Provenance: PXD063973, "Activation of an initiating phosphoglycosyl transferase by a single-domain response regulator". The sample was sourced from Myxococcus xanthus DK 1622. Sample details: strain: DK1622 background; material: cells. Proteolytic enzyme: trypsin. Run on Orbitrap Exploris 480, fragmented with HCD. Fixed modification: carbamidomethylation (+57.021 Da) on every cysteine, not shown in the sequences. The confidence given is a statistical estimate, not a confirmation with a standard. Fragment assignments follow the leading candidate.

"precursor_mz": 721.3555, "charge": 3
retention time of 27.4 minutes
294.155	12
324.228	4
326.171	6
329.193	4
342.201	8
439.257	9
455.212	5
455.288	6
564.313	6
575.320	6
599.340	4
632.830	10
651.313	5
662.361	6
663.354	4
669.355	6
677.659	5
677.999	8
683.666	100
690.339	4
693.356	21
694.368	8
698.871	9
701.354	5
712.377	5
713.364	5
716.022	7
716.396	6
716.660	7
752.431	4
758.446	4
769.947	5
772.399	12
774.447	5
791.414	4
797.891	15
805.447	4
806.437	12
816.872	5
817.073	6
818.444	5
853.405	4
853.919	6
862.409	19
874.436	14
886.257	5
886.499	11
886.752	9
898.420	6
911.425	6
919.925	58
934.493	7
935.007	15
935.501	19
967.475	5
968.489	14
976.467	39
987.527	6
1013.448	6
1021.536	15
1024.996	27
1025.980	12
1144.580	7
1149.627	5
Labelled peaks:
324.228: b3
326.171: int(PLN[Deamidated])
439.257: b4
455.212: int(PLN[Deamidated]E)
564.313: y4
575.320: y9^2
632.830: y10^2
651.313: y16^3
683.666: y17^3
690.339: y11^2
693.356: y5
797.891: y13^2
806.437: y6
853.405: y14-18^2
862.409: y14^2
898.420: b8
911.425: y15-17^2
919.925: y15^2
934.493: y7
967.475: y16-18^2
976.467: y16^2
1013.448: b9
1021.536: y8
1024.996: y17^2
1149.627: y9
Best match: IPLN[Deamidated]ESQDDKSQIEEFIR
Confidence: 0.99
PTMs: deamidation on N4
Precursor mass error: -4.3 ppm
Cleavages seen: 13 of 17
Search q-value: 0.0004
Protein: 4-hydroxyphenylpyruvate dioxygenase (hppD, Q1D8M0)
Residues: 215-232